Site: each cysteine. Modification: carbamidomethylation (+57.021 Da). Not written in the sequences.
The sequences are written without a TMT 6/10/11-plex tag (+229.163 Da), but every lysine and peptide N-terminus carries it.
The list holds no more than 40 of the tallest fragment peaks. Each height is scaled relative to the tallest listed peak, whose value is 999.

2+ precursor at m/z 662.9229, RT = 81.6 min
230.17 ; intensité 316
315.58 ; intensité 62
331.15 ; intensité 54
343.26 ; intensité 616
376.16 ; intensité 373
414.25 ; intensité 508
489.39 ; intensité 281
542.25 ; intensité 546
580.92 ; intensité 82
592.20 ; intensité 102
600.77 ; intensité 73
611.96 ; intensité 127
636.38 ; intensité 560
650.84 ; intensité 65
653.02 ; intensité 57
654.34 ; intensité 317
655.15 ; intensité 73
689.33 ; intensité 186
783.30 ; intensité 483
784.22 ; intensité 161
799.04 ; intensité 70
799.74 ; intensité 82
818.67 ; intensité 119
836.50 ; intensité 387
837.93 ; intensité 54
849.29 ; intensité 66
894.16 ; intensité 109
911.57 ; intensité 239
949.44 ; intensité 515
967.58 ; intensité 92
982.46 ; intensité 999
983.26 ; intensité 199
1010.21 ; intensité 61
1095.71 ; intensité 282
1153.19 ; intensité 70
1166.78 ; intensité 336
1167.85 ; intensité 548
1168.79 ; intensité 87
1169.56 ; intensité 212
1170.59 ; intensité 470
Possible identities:
* LAQFFLK (confidence 99%)
Error: -0.6 ppm; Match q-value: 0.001; Neutral mass: 1323.831 Da
Explained peaks: 343.26 [b1], 376.16 [y1], 414.25 [b2], 489.39 [y2], 542.25 [b3], 636.38 [y3], 654.34 [parent-H2O²⁺], 689.33 [b4], 783.30 [y4], 784.22 [y4 M+1], 836.50 [b5], 911.57 [y5], 949.44 [b6], 982.46 [y6], 983.26 [y6 M+1]

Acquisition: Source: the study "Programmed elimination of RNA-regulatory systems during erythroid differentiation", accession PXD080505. The study's record names Homo sapiens and Mus musculus. Experimental condition: material: sorted blood reticulocytes; method: TMT multiplexed, SPS-MS3 with FAIMS; fraction: BPRP fraction 05. enzyme=trypsin. The data were collected using CID fragmentation. MS2 resolution: low (0.5 m/z tolerance).